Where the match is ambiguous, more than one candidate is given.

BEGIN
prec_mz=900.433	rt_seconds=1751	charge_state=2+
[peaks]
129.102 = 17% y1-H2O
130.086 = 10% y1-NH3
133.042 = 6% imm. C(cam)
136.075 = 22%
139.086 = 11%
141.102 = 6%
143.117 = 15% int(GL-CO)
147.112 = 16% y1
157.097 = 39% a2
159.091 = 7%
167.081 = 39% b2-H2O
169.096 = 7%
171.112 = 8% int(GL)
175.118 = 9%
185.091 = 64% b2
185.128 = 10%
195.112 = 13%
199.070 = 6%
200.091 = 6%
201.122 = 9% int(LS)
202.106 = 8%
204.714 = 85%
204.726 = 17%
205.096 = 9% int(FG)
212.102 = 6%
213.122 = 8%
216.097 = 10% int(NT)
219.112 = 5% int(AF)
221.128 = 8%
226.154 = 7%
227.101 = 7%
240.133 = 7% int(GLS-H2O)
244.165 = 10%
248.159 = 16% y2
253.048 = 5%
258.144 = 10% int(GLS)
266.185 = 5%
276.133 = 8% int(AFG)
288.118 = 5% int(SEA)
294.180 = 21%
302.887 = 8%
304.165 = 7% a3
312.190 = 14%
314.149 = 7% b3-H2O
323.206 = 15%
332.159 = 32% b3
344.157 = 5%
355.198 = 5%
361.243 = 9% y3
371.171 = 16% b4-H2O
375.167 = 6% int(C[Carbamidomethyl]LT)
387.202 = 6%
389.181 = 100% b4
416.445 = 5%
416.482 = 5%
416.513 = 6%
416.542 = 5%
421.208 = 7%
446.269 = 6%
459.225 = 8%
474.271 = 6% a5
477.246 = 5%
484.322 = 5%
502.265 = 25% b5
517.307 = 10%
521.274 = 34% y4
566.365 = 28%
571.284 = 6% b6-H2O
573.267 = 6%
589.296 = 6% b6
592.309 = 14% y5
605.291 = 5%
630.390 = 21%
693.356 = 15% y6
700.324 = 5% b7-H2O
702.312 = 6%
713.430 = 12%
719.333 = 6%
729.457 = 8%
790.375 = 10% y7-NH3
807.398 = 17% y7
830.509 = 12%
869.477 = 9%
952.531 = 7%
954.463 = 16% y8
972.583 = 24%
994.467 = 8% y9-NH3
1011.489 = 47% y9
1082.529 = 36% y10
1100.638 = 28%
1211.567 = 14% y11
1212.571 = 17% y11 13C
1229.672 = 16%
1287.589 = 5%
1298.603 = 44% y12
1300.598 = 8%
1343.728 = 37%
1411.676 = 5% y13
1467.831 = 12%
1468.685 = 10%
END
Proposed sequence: [Acetyl]-AAFGLSEAGFNTAC[Carbamidomethyl]LTK - 0.75
Precursor neutral mass: 1798.851 Da

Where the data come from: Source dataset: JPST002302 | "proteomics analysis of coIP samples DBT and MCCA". The sample was sourced from Mus musculus. Sample conditions: genotype: wild type; treatment: anti-MCCA antibody pull-down. Digestion: trypsin. Instrument: Q Exactive, HCD.